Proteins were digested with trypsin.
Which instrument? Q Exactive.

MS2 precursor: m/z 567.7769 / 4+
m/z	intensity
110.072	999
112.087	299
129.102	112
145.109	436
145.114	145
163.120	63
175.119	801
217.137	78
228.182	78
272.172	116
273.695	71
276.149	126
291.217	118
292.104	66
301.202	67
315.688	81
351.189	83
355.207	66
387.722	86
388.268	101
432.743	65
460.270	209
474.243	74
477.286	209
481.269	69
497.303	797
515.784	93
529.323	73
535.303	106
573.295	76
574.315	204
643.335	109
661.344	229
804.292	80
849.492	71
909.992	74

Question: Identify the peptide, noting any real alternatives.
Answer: (+144.10)-MIANSLNHDS(+79.97)PPHTPTRR, probability 98%

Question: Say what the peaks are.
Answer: 110.07 immonium H | 112.09 immonium R-NH3 | 145.11 tag ion | 175.12 y1+ | 276.15 b1+ | 315.69 y5++ | 355.21 internal PTR | 432.74 y7++ | 460.27 b3+ | 481.27 y8++ | 515.78 y9-H3PO4++ | 529.32 y4+ | 573.30 y10-H3PO4++ | 574.32 b4+ | 643.34 b5-H2O+ | 661.34 b5+

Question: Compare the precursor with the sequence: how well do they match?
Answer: Expected m/z 567.7761; deviation +1.4 ppm.

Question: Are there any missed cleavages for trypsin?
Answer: Uncut after R17; total 1.